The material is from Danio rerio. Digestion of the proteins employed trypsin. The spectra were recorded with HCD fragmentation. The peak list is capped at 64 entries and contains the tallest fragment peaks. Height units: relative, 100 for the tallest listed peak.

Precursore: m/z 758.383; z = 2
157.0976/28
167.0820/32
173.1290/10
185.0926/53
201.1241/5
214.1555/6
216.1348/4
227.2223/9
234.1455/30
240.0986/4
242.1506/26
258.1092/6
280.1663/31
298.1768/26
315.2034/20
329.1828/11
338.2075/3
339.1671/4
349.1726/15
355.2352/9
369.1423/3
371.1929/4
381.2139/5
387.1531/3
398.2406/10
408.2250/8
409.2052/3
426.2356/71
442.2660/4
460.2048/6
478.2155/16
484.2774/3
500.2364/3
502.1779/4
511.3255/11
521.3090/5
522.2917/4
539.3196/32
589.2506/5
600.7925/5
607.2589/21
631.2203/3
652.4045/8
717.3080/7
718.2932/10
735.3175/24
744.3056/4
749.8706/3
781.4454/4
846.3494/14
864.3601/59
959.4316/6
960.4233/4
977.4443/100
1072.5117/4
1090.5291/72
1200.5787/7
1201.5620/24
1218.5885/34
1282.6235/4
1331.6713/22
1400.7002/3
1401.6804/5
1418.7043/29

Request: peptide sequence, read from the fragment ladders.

The precursor sits at m/z 758.383 with charge 2+, so the neutral mass is 1514.751 Da.

We read the y series from the C-terminus, starting from water plus a proton (19.018):
y2 234.1455: +215.1277 = a gap consistent with K + S
y3 349.1726: +115.0271 = D
y4 478.2155: +129.0429 = E
y5 607.2589: +129.0434 = E
y6 735.3175: +128.0586 = Q
y7 864.3601: +129.0426 = E
y8 977.4443: +113.0842 = L/I
y9 1090.5291: +113.0848 = L/I
y10 1218.5885: +128.0594 = Q
y11 1331.6713: +113.0828 = L/I
y12 1418.7043: +87.0330 = S
Step from the last y ion to MH+: 97.05 = P

b ladder (N-terminus first), start = proton (1.007):
b2 185.0926: +184.0853 = a gap consistent with P + S
b3 298.1768: +113.0842 = L/I
b4 426.2356: +128.0588 = Q
b5 539.3196: +113.0840 = L/I
b6 652.4045: +113.0849 = L/I
b7 781.4454: +129.0409 = E
b? 1282.6235: +501.1781 = a gap, not read here
End of the b ladder to MH+ - H2O: 215.12 = a gap consistent with K + S

Reading, N- to C-terminus: PSLQLLEQEED{215.1277} (unresolved stretches are given as masses). I and L are not distinguished.

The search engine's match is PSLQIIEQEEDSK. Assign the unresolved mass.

215.1277 Da is SK, whose residues add up to 215.127.
Calculated mass 1514.746 Da; observed 1514.751 Da.

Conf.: 0.99
What each peak is: 157.0976 is a2, 167.0820 is b2-H2O, 173.1290 is int(SL-CO), 185.0926 is b2, 201.1241 is int(SL), 214.1555 is int(LQ-CO), 216.1348 is y2-H2O, 234.1455 is y2, 240.0986 is int(EQ-H2O), 242.1506 is int(LQ), 258.1092 is int(EQ), 280.1663 is b3-H2O, 298.1768 is b3, 329.1828 is int(SLQ), 349.1726 is y3, 355.2352 is int(LQI), 369.1423 is int(EQE-H2O), 371.1929 is int(IEQ), 387.1531 is int(EQE), 398.2406 is a4, 408.2250 is b4-H2O, 409.2052 is b4-NH3, 426.2356 is b4, 442.2660 is int(SLQI), 460.2048 is y4-H2O, 478.2155 is y4, 484.2774 is int(QIIE), 500.2364 is int(IEQE), 502.1779 is int(QEED), 511.3255 is a5, 521.3090 is b5-H2O, 522.2917 is b5-NH3, 539.3196 is b5, 589.2506 is y5-H2O, 600.7925 is y10-H2O^2+, 607.2589 is y5, 652.4045 is b6, 717.3080 is y6-H2O, 718.2932 is y6-NH3, 735.3175 is y6, 749.8706 is prec-NH3^2+, 781.4454 is b7, 846.3494 is y7-H2O, 864.3601 is y7, 959.4316 is y8-H2O, 960.4233 is y8-NH3, 977.4443 is y8, 1072.5117 is y9-H2O, 1090.5291 is y9, 1200.5787 is y10-H2O, 1201.5620 is y10-NH3, 1218.5885 is y10, 1282.6235 is b11, 1331.6713 is y11, 1400.7002 is y12-H2O, 1401.6804 is y12-NH3, 1418.7043 is y12